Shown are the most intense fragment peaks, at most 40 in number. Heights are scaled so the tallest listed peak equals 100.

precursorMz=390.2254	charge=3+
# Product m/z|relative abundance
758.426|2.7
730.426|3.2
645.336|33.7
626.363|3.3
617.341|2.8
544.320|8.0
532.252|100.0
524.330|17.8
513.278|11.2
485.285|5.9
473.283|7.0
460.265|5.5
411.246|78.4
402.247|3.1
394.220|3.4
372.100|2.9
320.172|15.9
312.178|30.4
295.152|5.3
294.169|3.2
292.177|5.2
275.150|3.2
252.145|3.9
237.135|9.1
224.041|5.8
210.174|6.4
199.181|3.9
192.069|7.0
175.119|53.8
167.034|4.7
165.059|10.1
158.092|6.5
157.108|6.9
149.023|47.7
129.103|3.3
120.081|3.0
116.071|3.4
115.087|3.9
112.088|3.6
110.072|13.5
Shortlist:
  RYPDLIVHR 99%
Formula: C53H85N17O13
Backbone bonds with an ion: 6 of 8
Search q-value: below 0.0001
Source protein: Ribonuclease R (rnr, O32231)
Measured neutral mass: 1167.654 Da
Residues whose order the peaks leave open: R1-Y2, P3-D4
Ion assignments:
mz,ion
175.12,y1
312.18,y2
411.25,y3
524.33,y4
320.17,b2
532.25,b4
645.34,b5
758.43,b6
157.11,y1-H2O
158.09,y1-NH3
294.17,y2-H2O
295.15,y2-NH3
394.22,y3-NH3
292.18,a2
617.34,a5
730.43,a6
237.14,VH internal
110.07,immonium H
112.09,immonium R-NH3

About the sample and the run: The origin of the sample is Bacillus subtilis subsp. subtilis str. 168. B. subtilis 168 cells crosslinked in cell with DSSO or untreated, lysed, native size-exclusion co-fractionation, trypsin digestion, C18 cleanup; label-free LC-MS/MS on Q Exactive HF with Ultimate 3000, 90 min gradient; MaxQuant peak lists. The sample: strain: 168. The protease here was trypsin.